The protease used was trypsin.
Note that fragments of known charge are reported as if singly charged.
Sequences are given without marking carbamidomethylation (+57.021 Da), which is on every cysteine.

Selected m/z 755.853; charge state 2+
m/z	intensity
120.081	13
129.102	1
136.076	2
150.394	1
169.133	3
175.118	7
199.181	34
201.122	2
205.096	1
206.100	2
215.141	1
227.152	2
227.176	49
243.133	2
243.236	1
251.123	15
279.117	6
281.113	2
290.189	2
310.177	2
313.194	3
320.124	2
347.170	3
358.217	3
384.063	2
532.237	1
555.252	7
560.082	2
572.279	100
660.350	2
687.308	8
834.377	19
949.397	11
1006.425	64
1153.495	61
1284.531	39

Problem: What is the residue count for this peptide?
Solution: It has 13 residues.

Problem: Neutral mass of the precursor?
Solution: Mass (neutral) 1509.691 Da, computed as (m/z − 1.00728) × 2.

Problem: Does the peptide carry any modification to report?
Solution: Modifications to report: none.

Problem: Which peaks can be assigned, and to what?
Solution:
y1 +R	175.118
y3 +GD	347.170
y5 +PQ	572.279
y6 +D	687.308
y7 +F	834.377
y8 +D	949.397
y9 +G	1006.425
y10 +F	1153.495
y11 +M	1284.531
b2 +LL	227.176
b3 +M	358.217
y5-NH3	555.252
a2	199.181
FG internal	205.096
MF-CO internal	251.123
MF internal	279.117
FGD internal	320.124
imm F	120.081

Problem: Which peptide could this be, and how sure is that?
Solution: {"LLMFGDFDPQGDR": "99%"}

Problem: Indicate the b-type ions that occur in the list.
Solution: b2 and b3.

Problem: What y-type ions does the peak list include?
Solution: y1, y3, y5, y6, y7, y8, y9, y10 and y11.